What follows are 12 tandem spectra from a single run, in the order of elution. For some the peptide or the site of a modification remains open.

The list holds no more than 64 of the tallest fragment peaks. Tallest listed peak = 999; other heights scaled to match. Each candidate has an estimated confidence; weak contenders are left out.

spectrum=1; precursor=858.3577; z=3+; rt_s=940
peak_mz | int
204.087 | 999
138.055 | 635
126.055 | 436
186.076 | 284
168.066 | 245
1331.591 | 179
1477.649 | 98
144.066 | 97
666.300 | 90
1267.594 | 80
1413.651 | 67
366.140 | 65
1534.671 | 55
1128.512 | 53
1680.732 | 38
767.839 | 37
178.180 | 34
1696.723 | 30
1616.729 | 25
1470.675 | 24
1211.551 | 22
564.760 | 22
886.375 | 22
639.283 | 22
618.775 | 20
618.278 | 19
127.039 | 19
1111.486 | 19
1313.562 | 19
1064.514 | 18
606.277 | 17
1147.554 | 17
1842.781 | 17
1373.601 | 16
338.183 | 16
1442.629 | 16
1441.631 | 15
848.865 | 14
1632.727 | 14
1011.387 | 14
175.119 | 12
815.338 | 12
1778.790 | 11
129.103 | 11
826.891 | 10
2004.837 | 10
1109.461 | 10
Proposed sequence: KN(HexNAc4Hex3Fuc1)ASNM(ox)EYR - 0.90
Theoretical neutral mass: 2572.0368 Da
Precursor error: +5.6 ppm
Precursor neutral mass: 2572.051 Da
Interpreted peaks:
| m/z | ion |
|---|---|
| 138.055 | ox HexNAc fragment |
| 144.066 | ox HexNAc fragment |
| 168.066 | ox HexNAc-2H2O |
| 175.119 | y1 |
| 186.076 | ox HexNAc-H2O |
| 204.087 | ox HexNAc |
| 338.183 | y2 |
| 366.140 | ox HexHexNAc |
| 564.760 | Y0^2 |
| 666.300 | Y1^2 |
| 767.839 | Y2^2 |
| 815.338 | y6 |
| 848.865 | Y3^2 |
| 886.375 | y7 |
| 1128.512 | Y0 |
| 1331.591 | Y1 |
| 1477.649 | Y1+Fuc |
| 1534.671 | Y2 |
| 1680.732 | Y2+Fuc |
| 1696.723 | Y3 |

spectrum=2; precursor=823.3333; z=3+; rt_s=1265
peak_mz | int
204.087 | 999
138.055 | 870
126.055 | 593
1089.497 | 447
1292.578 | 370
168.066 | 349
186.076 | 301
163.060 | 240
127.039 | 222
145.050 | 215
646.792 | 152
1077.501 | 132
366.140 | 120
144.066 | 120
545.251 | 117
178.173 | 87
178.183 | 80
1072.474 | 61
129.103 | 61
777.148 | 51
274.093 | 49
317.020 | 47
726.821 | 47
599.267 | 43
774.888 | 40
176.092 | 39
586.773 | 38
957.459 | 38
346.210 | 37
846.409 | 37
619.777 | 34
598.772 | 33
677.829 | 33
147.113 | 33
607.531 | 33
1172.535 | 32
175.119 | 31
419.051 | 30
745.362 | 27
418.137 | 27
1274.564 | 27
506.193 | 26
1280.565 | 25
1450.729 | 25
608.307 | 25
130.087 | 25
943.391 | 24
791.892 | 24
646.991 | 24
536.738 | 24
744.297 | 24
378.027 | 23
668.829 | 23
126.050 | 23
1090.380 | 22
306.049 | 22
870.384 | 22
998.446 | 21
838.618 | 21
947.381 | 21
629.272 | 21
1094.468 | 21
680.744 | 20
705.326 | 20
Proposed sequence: N(HexNAc2Hex6)ETHFDAGAK - 0.90
Theoretical neutral mass: 2466.9644 Da
Precursor error: +5.5 ppm
Precursor neutral mass: 2466.978 Da
Interpreted peaks:
| m/z | ion |
|---|---|
| 129.103 | y1-18 |
| 130.087 | y1-17 |
| 138.055 | ox HexNAc fragment |
| 144.066 | ox HexNAc fragment |
| 147.113 | y1 |
| 168.066 | ox HexNAc-2H2O |
| 186.076 | ox HexNAc-H2O |
| 204.087 | ox HexNAc |
| 346.210 | y4 |
| 366.140 | ox HexHexNAc |
| 545.251 | Y0^2 |
| 608.307 | y6 |
| 629.272 | b5 |
| 646.792 | Y1^2 |
| 744.297 | b6 |
| 745.362 | y7 |
| 846.409 | y8 |
| 943.391 | b9 |
| 1089.497 | Y0 |
| 1292.578 | Y1 |

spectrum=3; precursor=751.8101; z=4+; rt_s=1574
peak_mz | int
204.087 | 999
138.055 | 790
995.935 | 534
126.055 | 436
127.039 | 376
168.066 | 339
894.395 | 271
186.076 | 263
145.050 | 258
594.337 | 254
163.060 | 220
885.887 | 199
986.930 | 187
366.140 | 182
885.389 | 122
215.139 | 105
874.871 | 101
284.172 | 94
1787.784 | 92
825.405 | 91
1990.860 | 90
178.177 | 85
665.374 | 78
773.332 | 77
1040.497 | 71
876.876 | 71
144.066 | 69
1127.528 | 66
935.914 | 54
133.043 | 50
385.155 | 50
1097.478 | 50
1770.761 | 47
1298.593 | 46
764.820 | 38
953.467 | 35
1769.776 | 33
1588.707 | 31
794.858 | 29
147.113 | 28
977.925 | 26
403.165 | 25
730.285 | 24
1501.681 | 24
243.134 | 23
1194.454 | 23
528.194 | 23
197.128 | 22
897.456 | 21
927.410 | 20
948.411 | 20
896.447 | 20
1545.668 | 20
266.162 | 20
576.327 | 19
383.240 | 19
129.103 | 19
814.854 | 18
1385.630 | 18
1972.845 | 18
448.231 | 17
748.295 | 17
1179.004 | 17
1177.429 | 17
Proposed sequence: EIC(cam)SGN(HexNAc2Hex5)SSQC(cam)APNVHK - 0.90
Theoretical neutral mass: 3003.1955 Da
Precursor error: +5.2 ppm
Taxon: Mus musculus
Precursor neutral mass: 3003.211 Da
Interpreted peaks:
| m/z | ion |
|---|---|
| 129.103 | y1-18 |
| 133.043 | imm C(cam) |
| 138.055 | ox HexNAc fragment |
| 144.066 | ox HexNAc fragment |
| 147.113 | y1 |
| 168.066 | ox HexNAc-2H2O |
| 186.076 | ox HexNAc-H2O |
| 204.087 | ox HexNAc |
| 215.139 | a2 |
| 243.134 | b2 |
| 266.162 | y2-18 |
| 284.172 | y2 |
| 366.140 | ox HexHexNAc |
| 383.240 | y3 |
| 385.155 | b3-18 |
| 403.165 | b3 |
| 448.231 | int PNVH |
| 528.194 | ox Hex2HexNAc |
| 594.337 | y5 |
| 665.374 | y6 |
| 730.285 | b7-18 |
| 748.295 | b7 |
| 764.820 | y14-17^2 |
| 773.332 | y14^2 |
| 825.405 | y7 |
| 894.395 | Y0^2 |
| 953.467 | y8 |
| 995.935 | Y1^2 |
| 1040.497 | y9 |
| 1097.478 | Y2^2 |
| 1127.528 | y10 |
| 1177.429 | b11-17 |
| 1194.454 | b11 |
| 1298.593 | y12 |
| 1385.630 | y13 |
| 1545.668 | y14 |
| 1787.784 | Y0 |
| 1990.860 | Y1 |

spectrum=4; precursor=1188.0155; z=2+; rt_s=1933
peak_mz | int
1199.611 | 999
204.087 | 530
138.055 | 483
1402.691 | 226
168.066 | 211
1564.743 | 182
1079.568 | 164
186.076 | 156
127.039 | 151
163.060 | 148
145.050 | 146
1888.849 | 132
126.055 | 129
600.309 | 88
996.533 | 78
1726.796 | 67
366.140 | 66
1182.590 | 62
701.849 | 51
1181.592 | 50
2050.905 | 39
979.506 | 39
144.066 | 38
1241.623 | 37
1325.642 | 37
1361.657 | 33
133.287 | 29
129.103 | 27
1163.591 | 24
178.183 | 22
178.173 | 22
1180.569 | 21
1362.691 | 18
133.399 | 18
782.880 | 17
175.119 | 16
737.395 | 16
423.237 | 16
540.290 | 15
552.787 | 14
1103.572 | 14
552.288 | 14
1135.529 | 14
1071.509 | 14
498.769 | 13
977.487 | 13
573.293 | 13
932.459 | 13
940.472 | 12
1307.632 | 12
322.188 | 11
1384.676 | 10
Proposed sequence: KMSNITFR, glycosylated (about 1378 Da of glycan, composition uncertain) - 0.90
Precursor neutral mass: 2374.016 Da
Interpreted peaks:
| m/z | ion |
|---|---|
| 138.055 | ox HexNAc fragment |
| 144.066 | ox HexNAc fragment |
| 168.066 | ox HexNAc-2H2O |
| 175.119 | y1 |
| 186.076 | ox HexNAc-H2O |
| 204.087 | ox HexNAc |
| 322.188 | y2 |
| 366.140 | ox HexHexNAc |
| 423.237 | y3 |
| 498.769 | Y0^2 |
| 600.309 | Y1^2 |
| 701.849 | Y2^2 |
| 737.395 | y6 |
| 782.880 | Y3^2 |
| 996.533 | Y0 |
| 1199.611 | Y1 |
| 1402.691 | Y2 |
| 1564.743 | Y3 |
| 1726.796 | Y4 |
| 1888.849 | Y5 |

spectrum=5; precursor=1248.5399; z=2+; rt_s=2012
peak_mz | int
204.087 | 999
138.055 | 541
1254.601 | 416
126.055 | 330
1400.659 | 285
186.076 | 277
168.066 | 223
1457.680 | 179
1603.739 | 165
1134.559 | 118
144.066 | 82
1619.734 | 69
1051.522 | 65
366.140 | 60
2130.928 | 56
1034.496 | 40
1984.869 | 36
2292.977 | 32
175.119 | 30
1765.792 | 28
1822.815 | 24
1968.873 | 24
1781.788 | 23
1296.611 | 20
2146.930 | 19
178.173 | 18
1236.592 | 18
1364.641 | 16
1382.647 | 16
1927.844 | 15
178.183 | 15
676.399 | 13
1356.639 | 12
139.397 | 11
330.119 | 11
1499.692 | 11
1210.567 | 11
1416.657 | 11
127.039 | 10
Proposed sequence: TC(cam)NSSLTLR with an N-glycan of about 1445 Da, composition not settled - 0.90
Precursor neutral mass: 2495.065 Da
Interpreted peaks:
| m/z | ion |
|---|---|
| 138.055 | ox HexNAc fragment |
| 144.066 | ox HexNAc fragment |
| 168.066 | ox HexNAc-2H2O |
| 175.119 | y1 |
| 186.076 | ox HexNAc-H2O |
| 204.087 | ox HexNAc |
| 366.140 | ox HexHexNAc |
| 676.399 | y6 |
| 1051.522 | Y0 |
| 1254.601 | Y1 |
| 1400.659 | Y1+Fuc |
| 1457.680 | Y2 |
| 1603.739 | Y2+Fuc |
| 1619.734 | Y3 |
| 1781.788 | Y4 |

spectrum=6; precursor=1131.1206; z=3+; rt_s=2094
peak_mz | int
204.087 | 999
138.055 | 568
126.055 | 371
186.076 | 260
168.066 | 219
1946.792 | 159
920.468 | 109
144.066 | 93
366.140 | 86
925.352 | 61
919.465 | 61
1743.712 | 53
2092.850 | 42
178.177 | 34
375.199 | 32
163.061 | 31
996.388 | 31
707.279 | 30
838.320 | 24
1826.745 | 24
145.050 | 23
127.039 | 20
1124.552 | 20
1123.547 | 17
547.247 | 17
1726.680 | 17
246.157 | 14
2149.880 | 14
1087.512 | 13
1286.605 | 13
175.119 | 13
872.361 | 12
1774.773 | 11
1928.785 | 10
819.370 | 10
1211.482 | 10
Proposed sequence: LTSC(cam)ATNASMC(cam)GDEAR plus an N-glycan near 1648 Da; its composition is open - 0.90
Precursor neutral mass: 3390.340 Da
Interpreted peaks:
| m/z | ion |
|---|---|
| 138.055 | ox HexNAc fragment |
| 144.066 | ox HexNAc fragment |
| 168.066 | ox HexNAc-2H2O |
| 175.119 | y1 |
| 186.076 | ox HexNAc-H2O |
| 204.087 | ox HexNAc |
| 246.157 | y2 |
| 366.140 | ox HexHexNAc |
| 375.199 | y3 |
| 547.247 | y5 |
| 707.279 | y6 |
| 819.370 | b8 |
| 838.320 | y7 |
| 872.361 | Y0^2 |
| 925.352 | y8 |
| 996.388 | y9 |
| 1211.482 | y11 |
| 1743.712 | Y0 |
| 1946.792 | Y1 |
| 2092.850 | Y1+Fuc |
| 2149.880 | Y2 |

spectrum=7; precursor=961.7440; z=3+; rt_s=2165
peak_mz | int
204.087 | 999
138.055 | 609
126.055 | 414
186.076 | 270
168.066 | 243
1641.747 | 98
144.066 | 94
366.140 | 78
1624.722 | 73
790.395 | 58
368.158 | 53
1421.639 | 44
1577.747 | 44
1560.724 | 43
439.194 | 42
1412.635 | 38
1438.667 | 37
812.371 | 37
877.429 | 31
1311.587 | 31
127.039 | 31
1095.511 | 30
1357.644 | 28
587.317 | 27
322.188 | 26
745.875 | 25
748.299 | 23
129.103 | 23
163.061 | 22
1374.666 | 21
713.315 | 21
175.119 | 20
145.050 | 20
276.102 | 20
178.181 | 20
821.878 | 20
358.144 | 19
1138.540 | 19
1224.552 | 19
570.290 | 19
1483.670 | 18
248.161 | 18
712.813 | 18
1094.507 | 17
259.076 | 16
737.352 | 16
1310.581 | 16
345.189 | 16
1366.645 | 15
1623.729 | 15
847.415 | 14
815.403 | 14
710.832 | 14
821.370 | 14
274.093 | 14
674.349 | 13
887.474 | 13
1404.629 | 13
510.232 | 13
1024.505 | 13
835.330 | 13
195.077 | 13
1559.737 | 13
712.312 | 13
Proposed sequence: QM(ox)VENFSPNQTK with an N-glycan of about 1445 Da, composition not settled - 0.90
Precursor neutral mass: 2882.210 Da
Interpreted peaks:
| m/z | ion |
|---|---|
| 129.103 | y1-18 |
| 138.055 | ox HexNAc fragment |
| 144.066 | ox HexNAc fragment |
| 168.066 | ox HexNAc-2H2O |
| 186.076 | ox HexNAc-H2O |
| 204.087 | ox HexNAc |
| 248.161 | y2 |
| 259.076 | b2-17 |
| 276.102 | b2 |
| 358.144 | b3-17 |
| 366.140 | ox HexHexNAc |
| 570.290 | y5-17 |
| 587.317 | y5 |
| 674.349 | y6 |
| 748.299 | b6-17 |
| 821.370 | Y1^2 |
| 821.878 | Y1^2 M+1 |
| 835.330 | b7-17 |
| 1438.667 | Y0 |
| 1641.747 | Y1 |

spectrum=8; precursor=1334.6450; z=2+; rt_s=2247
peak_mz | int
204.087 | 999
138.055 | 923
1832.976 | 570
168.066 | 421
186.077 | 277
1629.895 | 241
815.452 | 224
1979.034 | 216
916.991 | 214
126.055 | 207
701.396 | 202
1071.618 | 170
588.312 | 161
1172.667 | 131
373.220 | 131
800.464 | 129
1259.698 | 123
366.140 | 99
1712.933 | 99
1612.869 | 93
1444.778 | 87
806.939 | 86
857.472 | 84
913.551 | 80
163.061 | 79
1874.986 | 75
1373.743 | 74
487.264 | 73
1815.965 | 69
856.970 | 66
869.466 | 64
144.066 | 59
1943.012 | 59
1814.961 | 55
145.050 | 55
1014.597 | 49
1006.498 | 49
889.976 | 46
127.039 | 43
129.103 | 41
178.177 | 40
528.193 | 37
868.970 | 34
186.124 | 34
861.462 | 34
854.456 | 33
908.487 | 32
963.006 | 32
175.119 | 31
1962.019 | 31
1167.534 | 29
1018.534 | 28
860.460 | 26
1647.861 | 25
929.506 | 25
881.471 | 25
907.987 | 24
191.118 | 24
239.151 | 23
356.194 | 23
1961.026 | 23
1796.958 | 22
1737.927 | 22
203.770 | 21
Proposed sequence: GKAN(HexNAc2Hex3Fuc1)STGTLVITNPTR - 0.90
Theoretical neutral mass: 2667.2597 Da
Precursor error: +5.9 ppm
Taxon: Mus musculus
Precursor neutral mass: 2667.275 Da
Interpreted peaks:
| m/z | ion |
|---|---|
| 138.055 | ox HexNAc fragment |
| 144.066 | ox HexNAc fragment |
| 168.066 | ox HexNAc-2H2O |
| 175.119 | y1 |
| 186.077 | ox HexNAc-H2O |
| 186.124 | b2 |
| 204.087 | ox HexNAc |
| 239.151 | b3-18 |
| 356.194 | y3-17 |
| 366.140 | ox HexHexNAc |
| 373.220 | y3 |
| 487.264 | y4 |
| 528.193 | ox Hex2HexNAc |
| 588.312 | y5 |
| 701.396 | y6 |
| 800.464 | y7 |
| 815.452 | Y0^2 |
| 913.551 | y8 |
| 916.991 | Y1^2 |
| 929.506 | b10 |
| 1014.597 | y9 |
| 1018.534 | Y2^2 |
| 1071.618 | y10 |
| 1172.667 | y11 |
| 1259.698 | y12 |
| 1373.743 | y13 |
| 1444.778 | y14 |
| 1629.895 | Y0 |
| 1832.976 | Y1 |
| 1979.034 | Y1+Fuc |

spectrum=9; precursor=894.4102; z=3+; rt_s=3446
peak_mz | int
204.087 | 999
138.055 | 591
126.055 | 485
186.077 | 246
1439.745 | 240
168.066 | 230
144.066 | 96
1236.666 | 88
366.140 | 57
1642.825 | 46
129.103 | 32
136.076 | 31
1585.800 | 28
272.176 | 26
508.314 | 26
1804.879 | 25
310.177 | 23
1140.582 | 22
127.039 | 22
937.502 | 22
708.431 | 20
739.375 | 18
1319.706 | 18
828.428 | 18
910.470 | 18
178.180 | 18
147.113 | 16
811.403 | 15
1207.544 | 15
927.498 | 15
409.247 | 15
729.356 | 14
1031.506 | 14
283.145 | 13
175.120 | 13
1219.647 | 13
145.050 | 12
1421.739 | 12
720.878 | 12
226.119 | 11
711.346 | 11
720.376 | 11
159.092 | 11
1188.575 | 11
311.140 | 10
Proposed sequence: WINDTVVVYK plus an N-glycan near 1445 Da; its composition is open - 0.90
Precursor neutral mass: 2680.209 Da
Interpreted peaks:
| m/z | ion |
|---|---|
| 129.103 | y1-18 |
| 136.076 | imm Y |
| 138.055 | ox HexNAc fragment |
| 144.066 | ox HexNAc fragment |
| 147.113 | y1 |
| 159.092 | imm W |
| 168.066 | ox HexNAc-2H2O |
| 186.077 | ox HexNAc-H2O |
| 204.087 | ox HexNAc |
| 272.176 | a2 |
| 310.177 | y2 |
| 366.140 | ox HexHexNAc |
| 409.247 | y3 |
| 508.314 | y4 |
| 708.431 | y6 |
| 711.346 | b6-18 |
| 720.376 | Y1^2 |
| 720.878 | Y1^2 M+1 |
| 729.356 | b6 |
| 811.403 | b7-17 |
| 828.428 | b7 |
| 910.470 | b8-17 |
| 927.498 | b8 |
| 937.502 | y8 |
| 1236.666 | Y0 |
| 1439.745 | Y1 |
| 1585.800 | Y1+Fuc |
| 1642.825 | Y2 |
| 1804.879 | Y3 |

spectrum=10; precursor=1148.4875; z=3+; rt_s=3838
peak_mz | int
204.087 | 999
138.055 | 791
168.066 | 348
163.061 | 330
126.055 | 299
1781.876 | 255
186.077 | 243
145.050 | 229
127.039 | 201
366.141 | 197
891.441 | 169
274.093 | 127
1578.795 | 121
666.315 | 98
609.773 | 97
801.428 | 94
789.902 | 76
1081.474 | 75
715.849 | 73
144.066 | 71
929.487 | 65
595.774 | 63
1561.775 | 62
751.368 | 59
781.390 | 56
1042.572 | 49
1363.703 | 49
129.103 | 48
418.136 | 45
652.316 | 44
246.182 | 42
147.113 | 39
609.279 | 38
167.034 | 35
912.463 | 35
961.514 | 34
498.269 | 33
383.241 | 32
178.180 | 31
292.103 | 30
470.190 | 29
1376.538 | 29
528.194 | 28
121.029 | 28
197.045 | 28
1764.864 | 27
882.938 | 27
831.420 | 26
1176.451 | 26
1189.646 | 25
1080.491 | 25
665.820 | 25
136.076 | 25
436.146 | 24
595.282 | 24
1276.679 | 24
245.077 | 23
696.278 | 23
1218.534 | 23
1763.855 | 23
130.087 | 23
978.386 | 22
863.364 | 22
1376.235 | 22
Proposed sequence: TNSSFIQGFVDHVK plus an N-glycan near 1865 Da; its composition is open - 0.90
Precursor neutral mass: 3442.441 Da
Interpreted peaks:
| m/z | ion |
|---|---|
| 129.103 | y1-18 |
| 130.087 | y1-17 |
| 138.055 | ox HexNAc fragment |
| 144.066 | ox HexNAc fragment |
| 147.113 | y1 |
| 168.066 | ox HexNAc-2H2O |
| 186.077 | ox HexNAc-H2O |
| 204.087 | ox HexNAc |
| 246.182 | y2 |
| 366.141 | ox HexHexNAc |
| 383.241 | y3 |
| 498.269 | y4 |
| 528.194 | ox Hex2HexNAc |
| 789.902 | Y0^2 |
| 801.428 | y7 |
| 891.441 | Y1^2 |
| 912.463 | y8-17 |
| 929.487 | y8 |
| 1042.572 | y9 |
| 1189.646 | y10 |
| 1276.679 | y11 |
| 1363.703 | y12 |
| 1578.795 | Y0 |
| 1781.876 | Y1 |

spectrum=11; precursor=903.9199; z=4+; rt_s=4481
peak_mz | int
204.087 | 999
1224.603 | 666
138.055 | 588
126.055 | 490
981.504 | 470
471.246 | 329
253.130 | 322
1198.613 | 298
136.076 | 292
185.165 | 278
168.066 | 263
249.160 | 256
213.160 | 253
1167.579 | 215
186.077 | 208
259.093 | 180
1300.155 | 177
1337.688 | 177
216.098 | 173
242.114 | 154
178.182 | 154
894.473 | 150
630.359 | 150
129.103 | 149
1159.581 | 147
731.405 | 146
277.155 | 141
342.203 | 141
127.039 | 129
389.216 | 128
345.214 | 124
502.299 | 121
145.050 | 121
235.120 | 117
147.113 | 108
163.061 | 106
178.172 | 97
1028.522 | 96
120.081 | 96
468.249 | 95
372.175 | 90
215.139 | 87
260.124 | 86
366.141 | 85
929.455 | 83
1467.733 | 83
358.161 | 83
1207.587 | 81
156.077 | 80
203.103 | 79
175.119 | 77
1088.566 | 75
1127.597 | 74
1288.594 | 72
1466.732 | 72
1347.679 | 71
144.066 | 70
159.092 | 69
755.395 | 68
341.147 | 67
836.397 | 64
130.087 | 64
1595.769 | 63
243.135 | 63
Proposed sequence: no confident match
Precursor neutral mass: 3611.650 Da

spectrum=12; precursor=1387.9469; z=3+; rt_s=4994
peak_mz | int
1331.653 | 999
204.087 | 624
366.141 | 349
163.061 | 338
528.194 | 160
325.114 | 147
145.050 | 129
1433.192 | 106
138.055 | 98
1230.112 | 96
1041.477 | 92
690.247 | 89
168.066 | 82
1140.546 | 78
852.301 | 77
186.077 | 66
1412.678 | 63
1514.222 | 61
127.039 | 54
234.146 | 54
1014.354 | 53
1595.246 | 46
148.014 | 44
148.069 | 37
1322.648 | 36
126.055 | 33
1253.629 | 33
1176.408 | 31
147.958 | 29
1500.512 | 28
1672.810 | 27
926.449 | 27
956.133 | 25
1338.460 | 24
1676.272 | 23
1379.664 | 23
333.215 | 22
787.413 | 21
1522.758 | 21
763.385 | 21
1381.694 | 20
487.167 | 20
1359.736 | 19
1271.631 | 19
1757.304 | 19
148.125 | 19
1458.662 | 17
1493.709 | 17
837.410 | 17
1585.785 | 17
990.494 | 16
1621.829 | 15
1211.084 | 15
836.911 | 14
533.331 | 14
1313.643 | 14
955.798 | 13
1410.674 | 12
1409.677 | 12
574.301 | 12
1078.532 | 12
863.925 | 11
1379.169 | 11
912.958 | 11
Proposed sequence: IQFGGANVSGFQIVDYDDSLVSK carrying about 1703 Da of N-glycan of unsettled composition - 0.90
Precursor neutral mass: 4160.819 Da
Interpreted peaks:
| m/z | ion |
|---|---|
| 138.055 | ox HexNAc fragment |
| 168.066 | ox HexNAc-2H2O |
| 186.077 | ox HexNAc-H2O |
| 204.087 | ox HexNAc |
| 234.146 | y2 |
| 333.215 | y3 |
| 366.141 | ox HexHexNAc |
| 528.194 | ox Hex2HexNAc |
| 533.331 | y5 |
| 574.301 | b6 |
| 763.385 | y7 |
| 787.413 | b8 |
| 836.911 | y15^2 |
| 837.410 | y15^2 M+1 |
| 926.449 | y8 |
| 955.798 | Y2^3 |
| 956.133 | Y2^3 M+1 |
| 1041.477 | y9 |
| 1078.532 | b11 |
| 1140.546 | y10 |
| 1230.112 | Y0^2 |
| 1253.629 | y11 |
| 1331.653 | Y1^2 |
| 1381.694 | y12 |
| 1433.192 | Y2^2 |
| 1514.222 | Y3^2 |
| 1585.785 | y14 |
| 1595.246 | Y4^2 |
| 1672.810 | y15 |
| 1676.272 | Y5^2 |

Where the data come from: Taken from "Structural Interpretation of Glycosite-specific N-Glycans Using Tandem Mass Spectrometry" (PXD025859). Experimental condition: organism: Mus musculus; material: brain; treatment: untreated; extract: MAX glycopeptide enrichment. The protease used was trypsin. Instrument: Orbitrap Fusion Lumos (fragmentation by HCD).